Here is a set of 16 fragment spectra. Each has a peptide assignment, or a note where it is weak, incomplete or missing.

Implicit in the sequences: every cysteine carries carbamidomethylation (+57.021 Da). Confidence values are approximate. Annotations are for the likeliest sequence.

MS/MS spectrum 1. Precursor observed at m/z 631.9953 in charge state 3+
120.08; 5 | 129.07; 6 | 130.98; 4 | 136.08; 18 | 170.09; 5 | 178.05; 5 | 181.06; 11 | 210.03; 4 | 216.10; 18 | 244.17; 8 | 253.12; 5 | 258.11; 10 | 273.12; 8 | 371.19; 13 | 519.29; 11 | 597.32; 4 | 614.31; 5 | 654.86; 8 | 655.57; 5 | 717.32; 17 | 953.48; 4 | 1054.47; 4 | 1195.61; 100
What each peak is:
y2	244.17
y11	1195.61
y12(2+)	654.86
b2	216.10
b3	273.12
internal GA	129.07
internal GAE	258.11
internal GAEI	371.19
immonium F	120.08
Ranked matches:
- SQGAEIIPSGTEHPVFPK [90%]
Precursor mass error: +0.4 ppm | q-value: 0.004 | Protein match: FMR1-interacting protein NUFIP2 (NUFIP2, Q7Z417)

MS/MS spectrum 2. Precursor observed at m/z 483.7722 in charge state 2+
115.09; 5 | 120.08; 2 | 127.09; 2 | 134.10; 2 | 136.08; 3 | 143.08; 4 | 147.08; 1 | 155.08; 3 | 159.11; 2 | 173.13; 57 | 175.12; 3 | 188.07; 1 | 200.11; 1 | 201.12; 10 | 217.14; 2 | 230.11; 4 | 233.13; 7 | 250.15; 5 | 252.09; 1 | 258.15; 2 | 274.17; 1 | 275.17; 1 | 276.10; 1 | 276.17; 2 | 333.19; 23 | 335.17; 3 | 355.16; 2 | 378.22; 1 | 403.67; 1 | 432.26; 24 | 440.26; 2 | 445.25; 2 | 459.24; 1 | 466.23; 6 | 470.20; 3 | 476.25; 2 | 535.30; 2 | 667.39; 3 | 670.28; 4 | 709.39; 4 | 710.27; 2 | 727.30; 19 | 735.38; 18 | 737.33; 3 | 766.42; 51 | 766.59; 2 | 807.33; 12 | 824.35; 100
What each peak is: no ion series assigned
Ranked matches: no peptide assigned

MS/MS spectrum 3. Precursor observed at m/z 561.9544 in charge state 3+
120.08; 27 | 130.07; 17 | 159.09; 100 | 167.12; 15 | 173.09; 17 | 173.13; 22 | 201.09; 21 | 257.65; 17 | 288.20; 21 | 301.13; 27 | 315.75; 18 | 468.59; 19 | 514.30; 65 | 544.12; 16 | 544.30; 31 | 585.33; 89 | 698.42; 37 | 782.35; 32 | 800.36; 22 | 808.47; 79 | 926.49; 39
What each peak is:
y2	288.20
y4	514.30
y4(2+)	257.65
y5	585.33
y6	698.42
b2	301.13
b7	800.36
b7-18	782.35
immonium W	159.09
Ranked matches:
- HYPVESSWIAPELR [90%]
Precursor mass error: -0.2 ppm | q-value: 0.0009 | Protein match: ATP-dependent RNA helicase DHX30 (DHX30, Q7L2E3)

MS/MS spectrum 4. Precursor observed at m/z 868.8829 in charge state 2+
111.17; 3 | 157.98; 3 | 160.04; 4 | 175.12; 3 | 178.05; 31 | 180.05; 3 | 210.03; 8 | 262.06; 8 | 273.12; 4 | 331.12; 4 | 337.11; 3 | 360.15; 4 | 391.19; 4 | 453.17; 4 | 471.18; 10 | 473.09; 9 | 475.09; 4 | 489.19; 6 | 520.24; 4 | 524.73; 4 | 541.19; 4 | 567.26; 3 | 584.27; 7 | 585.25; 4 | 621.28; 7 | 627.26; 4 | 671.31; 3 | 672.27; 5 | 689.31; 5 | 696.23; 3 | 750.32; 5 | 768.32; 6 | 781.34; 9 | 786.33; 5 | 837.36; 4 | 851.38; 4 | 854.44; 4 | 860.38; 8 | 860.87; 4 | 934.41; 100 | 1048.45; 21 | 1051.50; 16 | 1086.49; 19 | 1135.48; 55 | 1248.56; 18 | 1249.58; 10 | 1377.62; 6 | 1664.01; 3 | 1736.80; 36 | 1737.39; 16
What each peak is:
y1	175.12
y3	391.19
y4	520.24
y5	621.28
y6	750.32
y7	837.36
y8	934.41
y9	1048.45
y9(2+)	524.73
y10	1135.48
y11	1248.56
y12	1377.62
b3	273.12
b4	360.15
b5	489.19
b7	689.31
y14-17(2+)	781.34
b5-18	471.18
b6-18	584.27
b6-17	585.25
b7-18	671.31
b7-17	672.27
b8-17	786.33
prec-17(2+)	860.38
internal NSE	331.12
Ranked matches:
- GTNSELSNPSETESER [99%]
Precursor mass error: +0.9 ppm | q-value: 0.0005 | Protein match: RNA-binding protein FXR1 (FXR1, P51114)

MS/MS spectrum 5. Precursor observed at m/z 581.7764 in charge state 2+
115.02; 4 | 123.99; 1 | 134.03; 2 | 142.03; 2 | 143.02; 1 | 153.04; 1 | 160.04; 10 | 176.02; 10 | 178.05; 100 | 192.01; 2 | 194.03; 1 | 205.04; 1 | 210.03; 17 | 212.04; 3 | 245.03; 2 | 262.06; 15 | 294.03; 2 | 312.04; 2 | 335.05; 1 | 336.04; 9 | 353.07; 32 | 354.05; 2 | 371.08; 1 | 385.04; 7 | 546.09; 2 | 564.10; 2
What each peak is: no ion series assigned
Ranked matches:
- SSESFEHIAR [55%]

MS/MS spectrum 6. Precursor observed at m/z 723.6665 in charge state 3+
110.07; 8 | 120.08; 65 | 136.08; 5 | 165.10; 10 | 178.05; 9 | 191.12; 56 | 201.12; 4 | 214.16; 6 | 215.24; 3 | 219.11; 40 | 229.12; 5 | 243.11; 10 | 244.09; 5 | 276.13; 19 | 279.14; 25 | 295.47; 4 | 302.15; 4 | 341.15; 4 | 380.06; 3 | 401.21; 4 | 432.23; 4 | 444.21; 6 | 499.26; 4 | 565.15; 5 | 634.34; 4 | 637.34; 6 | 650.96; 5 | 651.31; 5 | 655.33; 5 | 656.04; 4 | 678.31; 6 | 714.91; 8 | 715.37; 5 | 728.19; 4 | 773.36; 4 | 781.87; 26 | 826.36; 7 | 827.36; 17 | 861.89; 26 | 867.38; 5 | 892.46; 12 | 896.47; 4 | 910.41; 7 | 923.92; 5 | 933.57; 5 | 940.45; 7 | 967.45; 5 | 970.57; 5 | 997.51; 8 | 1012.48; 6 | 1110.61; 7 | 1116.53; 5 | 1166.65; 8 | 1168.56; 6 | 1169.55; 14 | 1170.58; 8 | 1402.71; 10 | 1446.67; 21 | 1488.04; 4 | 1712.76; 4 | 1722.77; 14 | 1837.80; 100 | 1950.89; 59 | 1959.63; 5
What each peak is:
y2	243.11
y5	655.33
y7	896.47
y8	997.51
y8(2+)	499.26
y9	1110.61
y10(2+)	637.34
y11	1402.71
y12(2+)	781.87
y13	1722.77
y13(2+)	861.89
y14	1837.80
y15	1950.89
y15(3+)	650.96
b2	219.11
y12-17(2+)	773.36
y14-18(2+)	910.41
a2	191.12
internal LD-28	201.12
internal LD	229.12
immonium H	110.07
immonium F	120.08
immonium Y	136.08
Ranked matches:
- AFLDCCEYITQLRQQHS [99%]
Precursor mass error: -0.1 ppm | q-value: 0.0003 | Protein match: Complement C3 (C3, Q2UVX4)

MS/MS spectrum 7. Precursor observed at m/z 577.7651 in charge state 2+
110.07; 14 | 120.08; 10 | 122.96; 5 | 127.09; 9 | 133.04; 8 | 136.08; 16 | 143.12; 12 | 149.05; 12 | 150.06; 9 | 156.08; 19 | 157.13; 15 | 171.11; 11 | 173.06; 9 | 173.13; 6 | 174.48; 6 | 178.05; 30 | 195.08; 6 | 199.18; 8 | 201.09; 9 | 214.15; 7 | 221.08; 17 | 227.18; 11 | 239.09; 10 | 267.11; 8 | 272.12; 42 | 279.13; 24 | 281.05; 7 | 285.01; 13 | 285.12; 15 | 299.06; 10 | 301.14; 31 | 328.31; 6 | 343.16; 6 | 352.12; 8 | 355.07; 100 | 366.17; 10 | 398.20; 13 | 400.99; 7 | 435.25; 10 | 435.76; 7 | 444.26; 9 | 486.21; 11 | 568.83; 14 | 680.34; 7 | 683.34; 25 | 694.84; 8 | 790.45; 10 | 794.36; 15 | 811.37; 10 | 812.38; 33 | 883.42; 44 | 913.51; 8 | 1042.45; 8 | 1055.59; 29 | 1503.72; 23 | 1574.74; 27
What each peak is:
y1	156.08
y2	285.12
y3	398.20
y6	683.34
y7	812.38
y8	883.42
b2	173.06
b3	272.12
b4	343.16
y2-18	267.11
y7-18	794.36
immonium H	110.07
Ranked matches:
- GDVAEGDLIEH [90%]
Precursor mass error: -8.2 ppm | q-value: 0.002 | Protein match: Heterogeneous nuclear ribonucleoprotein A0 (HNRNPA0, Q13151)

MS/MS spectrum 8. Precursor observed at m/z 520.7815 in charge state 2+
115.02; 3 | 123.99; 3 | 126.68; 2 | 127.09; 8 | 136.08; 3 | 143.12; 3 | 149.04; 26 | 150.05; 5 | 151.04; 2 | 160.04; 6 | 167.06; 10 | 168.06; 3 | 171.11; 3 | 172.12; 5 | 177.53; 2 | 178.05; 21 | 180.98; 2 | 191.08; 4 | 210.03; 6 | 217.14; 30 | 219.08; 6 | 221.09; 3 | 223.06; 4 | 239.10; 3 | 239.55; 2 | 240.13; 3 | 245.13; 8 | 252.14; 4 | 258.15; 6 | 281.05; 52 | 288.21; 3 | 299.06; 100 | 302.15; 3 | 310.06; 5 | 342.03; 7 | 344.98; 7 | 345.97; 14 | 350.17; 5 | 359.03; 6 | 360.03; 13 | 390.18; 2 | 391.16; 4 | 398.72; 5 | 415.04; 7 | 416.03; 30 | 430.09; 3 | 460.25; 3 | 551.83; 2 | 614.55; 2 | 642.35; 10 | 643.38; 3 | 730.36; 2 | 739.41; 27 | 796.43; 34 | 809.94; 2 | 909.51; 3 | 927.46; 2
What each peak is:
y2	288.21
y6	739.41
y7	796.43
y7(2+)	398.72
y8	909.51
b2	245.13
b3	302.15
a2	217.14
internal GPP	252.14
Ranked matches:
- MLGPPQELR [98%]
Precursor mass error: -0.0 ppm | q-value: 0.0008 | Protein match: pre-mRNA 3' end processing protein WDR33 (WDR33, Q9C0J8)

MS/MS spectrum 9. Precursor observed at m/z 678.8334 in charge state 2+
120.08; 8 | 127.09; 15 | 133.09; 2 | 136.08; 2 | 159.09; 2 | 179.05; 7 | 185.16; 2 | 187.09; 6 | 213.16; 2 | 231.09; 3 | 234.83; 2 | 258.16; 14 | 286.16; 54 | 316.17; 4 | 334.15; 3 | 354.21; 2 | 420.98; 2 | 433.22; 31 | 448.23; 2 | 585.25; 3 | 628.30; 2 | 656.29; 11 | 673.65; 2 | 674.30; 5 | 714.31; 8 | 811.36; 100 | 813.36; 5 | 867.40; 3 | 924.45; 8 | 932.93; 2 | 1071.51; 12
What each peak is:
y6	714.31
y7	811.36
y8	924.45
y9	1071.51
b2	286.16
b3	433.22
a2	258.16
internal WF	334.15
internal PPVCM	585.25
internal PPVCMA	656.29
immonium F	120.08
immonium W	159.09
Ranked matches:
- VWFLPPVCMAH [85%]
Precursor mass error: +0.3 ppm | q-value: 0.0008 | Protein match: Constitutive coactivator of PPAR-gamma-like protein 1 (FAM120A, Q9NZB2)

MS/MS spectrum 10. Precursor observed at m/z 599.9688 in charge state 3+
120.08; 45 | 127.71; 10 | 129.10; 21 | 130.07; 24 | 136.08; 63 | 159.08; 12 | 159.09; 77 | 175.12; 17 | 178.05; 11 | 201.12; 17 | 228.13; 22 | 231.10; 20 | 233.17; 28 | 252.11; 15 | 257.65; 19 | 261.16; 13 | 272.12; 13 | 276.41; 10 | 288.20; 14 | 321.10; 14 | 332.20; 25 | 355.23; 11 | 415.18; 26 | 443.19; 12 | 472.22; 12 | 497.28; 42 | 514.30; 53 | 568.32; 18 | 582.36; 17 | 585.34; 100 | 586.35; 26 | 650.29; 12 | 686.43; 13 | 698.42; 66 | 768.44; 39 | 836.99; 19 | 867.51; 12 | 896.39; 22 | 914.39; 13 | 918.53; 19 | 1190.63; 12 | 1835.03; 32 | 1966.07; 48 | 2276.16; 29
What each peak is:
y1	175.12
y2	288.20
y4	514.30
y4(2+)	257.65
y5	585.34
y6	698.42
b2	252.11
b3	415.18
b8	914.39
b8-18	896.39
immonium Y	136.08
immonium W	159.09
Ranked matches:
- NHYPVESSWIAPELR [99%]
Precursor mass error: -0.0 ppm | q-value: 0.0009 | Protein match: ATP-dependent RNA helicase DHX30 (DHX30, Q7L2E3)

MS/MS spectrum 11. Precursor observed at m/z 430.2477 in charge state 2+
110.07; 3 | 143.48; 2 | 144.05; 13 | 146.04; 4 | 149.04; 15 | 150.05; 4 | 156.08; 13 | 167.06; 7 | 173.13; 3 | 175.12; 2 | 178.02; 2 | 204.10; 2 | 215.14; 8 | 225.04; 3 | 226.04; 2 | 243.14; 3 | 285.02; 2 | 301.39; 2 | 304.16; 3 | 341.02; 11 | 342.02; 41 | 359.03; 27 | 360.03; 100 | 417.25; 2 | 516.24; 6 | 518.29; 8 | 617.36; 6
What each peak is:
y1	175.12
y2	304.16
y3	417.25
y4	518.29
y5	617.36
b2	243.14
a2	215.14
Ranked matches:
- EIVTLER [40%]
- EIVTIER [40%]
The sequence fits with Ile and with Leu.

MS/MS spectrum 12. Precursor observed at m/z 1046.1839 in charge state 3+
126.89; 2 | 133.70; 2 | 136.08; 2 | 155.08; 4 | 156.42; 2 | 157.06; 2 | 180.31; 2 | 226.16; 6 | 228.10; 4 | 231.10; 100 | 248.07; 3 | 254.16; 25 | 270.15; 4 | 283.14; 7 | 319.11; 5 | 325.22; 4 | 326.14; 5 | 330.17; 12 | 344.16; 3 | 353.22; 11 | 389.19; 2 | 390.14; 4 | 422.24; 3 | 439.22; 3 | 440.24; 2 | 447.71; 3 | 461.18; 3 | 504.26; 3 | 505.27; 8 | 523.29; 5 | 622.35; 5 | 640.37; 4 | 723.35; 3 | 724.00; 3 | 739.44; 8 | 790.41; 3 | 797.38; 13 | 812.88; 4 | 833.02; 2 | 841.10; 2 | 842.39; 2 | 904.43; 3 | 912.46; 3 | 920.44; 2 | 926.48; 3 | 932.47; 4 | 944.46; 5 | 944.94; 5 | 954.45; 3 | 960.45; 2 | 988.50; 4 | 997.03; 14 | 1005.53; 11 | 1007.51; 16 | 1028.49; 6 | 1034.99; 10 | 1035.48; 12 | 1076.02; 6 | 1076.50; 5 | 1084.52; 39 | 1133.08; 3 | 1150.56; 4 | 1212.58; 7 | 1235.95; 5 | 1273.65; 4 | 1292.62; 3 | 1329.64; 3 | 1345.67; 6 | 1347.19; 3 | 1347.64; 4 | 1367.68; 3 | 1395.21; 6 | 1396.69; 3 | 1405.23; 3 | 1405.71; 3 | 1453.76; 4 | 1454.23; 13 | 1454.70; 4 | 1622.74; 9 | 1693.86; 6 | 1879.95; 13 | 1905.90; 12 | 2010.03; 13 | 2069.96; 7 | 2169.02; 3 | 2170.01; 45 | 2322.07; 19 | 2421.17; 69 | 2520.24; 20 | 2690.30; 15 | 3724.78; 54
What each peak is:
y2	231.10
y3	330.17
b2	254.16
b6	797.38
b7(2+)	447.71
b8	1007.51
b8(2+)	504.26
b11	1292.62
b14	1622.74
b17	1905.90
b18(2+)	1034.99
b19(2+)	1084.52
b21	2322.07
b22	2421.17
b23	2520.24
b27(2+)	1453.76
b17-18(2+)	944.46
b17-17(2+)	944.94
b19-17(2+)	1076.02
b25-18	2690.30
b25-18(2+)	1345.67
b26-18(2+)	1395.21
internal PG	155.08
internal VPGV	353.22
immonium Y	136.08
Ranked matches:
- RPHDYQPLPGMSENPSVYVPGVVSTVVPD [99%]
Precursor mass error: -1.2 ppm | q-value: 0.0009 | Protein match: Splicing factor U2AF 65 kDa subunit (U2AF2, P26368)

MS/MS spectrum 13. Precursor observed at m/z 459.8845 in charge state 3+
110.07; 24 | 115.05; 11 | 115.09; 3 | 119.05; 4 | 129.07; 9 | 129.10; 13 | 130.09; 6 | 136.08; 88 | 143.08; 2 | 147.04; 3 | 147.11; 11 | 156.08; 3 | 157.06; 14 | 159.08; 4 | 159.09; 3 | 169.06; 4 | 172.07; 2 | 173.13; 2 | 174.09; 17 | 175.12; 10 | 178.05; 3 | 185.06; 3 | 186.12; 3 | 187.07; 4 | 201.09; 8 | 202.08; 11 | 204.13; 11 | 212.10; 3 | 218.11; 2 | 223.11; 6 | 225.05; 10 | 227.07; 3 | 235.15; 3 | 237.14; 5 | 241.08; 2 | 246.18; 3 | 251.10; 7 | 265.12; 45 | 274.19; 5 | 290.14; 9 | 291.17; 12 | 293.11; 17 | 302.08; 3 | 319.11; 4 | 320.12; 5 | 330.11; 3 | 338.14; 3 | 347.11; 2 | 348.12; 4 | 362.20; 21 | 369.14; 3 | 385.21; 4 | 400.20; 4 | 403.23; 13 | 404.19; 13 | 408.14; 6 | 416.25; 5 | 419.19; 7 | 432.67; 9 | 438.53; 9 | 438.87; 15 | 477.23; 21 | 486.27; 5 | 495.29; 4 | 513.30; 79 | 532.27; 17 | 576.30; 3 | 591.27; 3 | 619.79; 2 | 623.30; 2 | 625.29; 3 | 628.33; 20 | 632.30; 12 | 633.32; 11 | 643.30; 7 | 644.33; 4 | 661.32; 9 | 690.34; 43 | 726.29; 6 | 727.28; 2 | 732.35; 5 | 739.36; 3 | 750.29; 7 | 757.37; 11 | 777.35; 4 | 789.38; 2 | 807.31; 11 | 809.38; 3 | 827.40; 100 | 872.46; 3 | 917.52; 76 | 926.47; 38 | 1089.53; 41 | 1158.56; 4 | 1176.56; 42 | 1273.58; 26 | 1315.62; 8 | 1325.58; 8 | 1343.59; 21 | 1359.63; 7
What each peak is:
y1	147.11
y2	204.13
y3	291.17
y4	362.20
y5	477.23
y6	576.30
y7	633.32
y8	690.34
y9	827.40
y10	926.47
y11	1089.53
y12	1176.56
y13(2+)	632.30
b2	202.08
y1-18	129.10
y1-17	130.09
y2-18	186.12
y9-18	809.38
y12-18	1158.56
y13-18(2+)	623.30
b2-17	185.06
a2	174.09
internal GG	115.05
internal AS	159.08
internal DA	187.07
internal VH	237.14
internal SY	251.10
internal SSY-18	320.12
internal SSY	338.14
internal YVH	400.20
immonium H	110.07
immonium Y	136.08
Ranked matches:
- NSSYVHGGVDASGK [99%]
Precursor mass error: -0.3 ppm | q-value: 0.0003 | Protein match: Ras GTPase-activating protein-binding protein 2 (G3BP2, Q9UN86)

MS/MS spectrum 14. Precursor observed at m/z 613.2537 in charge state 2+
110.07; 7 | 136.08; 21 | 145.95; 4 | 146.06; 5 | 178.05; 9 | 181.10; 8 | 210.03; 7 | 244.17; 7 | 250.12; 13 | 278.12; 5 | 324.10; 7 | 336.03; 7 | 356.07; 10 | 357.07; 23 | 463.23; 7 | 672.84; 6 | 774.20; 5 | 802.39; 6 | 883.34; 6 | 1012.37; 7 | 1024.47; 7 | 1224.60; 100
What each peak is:
y4	463.23
y7	883.34
y8	1012.37
Ranked matches:
- VNECMEGVCK [85%]
Precursor mass error: -0.7 ppm | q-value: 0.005 | Protein match: Enhancer of rudimentary homolog (ERH, P84090)

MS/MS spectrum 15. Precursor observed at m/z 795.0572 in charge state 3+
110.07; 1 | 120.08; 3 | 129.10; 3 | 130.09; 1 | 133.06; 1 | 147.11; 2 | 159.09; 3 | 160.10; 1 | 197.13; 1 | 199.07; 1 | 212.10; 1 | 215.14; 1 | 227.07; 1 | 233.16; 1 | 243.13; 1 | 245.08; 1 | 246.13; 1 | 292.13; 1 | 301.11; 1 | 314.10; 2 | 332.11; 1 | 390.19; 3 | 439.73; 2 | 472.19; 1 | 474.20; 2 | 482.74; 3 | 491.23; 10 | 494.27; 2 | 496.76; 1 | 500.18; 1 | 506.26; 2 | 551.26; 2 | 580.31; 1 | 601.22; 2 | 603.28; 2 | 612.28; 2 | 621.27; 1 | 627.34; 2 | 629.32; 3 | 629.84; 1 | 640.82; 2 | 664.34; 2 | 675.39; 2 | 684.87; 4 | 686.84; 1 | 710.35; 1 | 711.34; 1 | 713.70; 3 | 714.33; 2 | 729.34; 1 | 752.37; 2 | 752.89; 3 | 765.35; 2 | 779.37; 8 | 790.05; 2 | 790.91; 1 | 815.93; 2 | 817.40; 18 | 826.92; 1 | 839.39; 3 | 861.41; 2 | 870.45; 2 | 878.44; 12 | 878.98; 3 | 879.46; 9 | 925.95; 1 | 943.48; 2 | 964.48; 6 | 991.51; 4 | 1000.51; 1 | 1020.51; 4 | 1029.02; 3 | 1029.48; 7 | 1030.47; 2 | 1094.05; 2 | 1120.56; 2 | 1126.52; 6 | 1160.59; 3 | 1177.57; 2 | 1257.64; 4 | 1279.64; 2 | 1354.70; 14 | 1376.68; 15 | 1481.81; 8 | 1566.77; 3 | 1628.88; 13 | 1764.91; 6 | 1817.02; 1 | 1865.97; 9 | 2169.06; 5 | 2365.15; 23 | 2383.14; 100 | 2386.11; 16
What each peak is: no ion series assigned
Ranked matches: no peptide assigned

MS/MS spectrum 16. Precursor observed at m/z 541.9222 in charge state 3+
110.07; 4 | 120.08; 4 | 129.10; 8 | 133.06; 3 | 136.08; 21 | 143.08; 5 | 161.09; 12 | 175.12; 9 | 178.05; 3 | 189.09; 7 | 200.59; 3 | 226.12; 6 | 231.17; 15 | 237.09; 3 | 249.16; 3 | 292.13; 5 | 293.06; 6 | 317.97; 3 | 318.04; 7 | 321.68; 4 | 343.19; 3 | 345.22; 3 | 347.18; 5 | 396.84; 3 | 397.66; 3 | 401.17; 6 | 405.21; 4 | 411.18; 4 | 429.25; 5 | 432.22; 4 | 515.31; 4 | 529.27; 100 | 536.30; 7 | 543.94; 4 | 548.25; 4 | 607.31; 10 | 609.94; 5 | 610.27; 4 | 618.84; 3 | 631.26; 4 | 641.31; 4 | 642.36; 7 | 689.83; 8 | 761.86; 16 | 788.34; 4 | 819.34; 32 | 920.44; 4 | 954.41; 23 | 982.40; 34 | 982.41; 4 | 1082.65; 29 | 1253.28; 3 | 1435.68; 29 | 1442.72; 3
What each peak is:
y1	175.12
y3	432.22
y4	529.27
y5	642.36
y5(2+)	321.68
y7	920.44
y10(2+)	641.31
y11(2+)	689.83
y12	1435.68
y13(2+)	761.86
b2	189.09
b8	819.34
b9	982.40
b10(2+)	548.25
b8-18(2+)	401.17
a2	161.09
a9	954.41
internal PQ	226.12
immonium H	110.07
immonium Y	136.08
Ranked matches:
- TSGPHSHDYLPQER [99%]
Precursor mass error: +0.6 ppm | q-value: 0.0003 | Protein match: Helicase MOV-10 (MOV10, Q9HCE1)

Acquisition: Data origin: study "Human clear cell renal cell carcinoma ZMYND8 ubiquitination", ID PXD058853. In terms of species, the sample is from Homo sapiens. The study asks how the ubiquitin ligase adaptor SPOP modifies ZMYND8 in clear cell renal cell carcinoma and drives mTOR inhibitor resistance. For this dataset, tagged ZMYND8 was co-expressed with ubiquitin and SPOP in 293T cells and immunopurified (anti-HA or anti-Flag) to map ubiquitination sites. The peptides come from proteins digested with trypsin. Instrument of acquisition: LTQ Orbitrap Elite. Note that fragments of known charge are reported as if singly charged.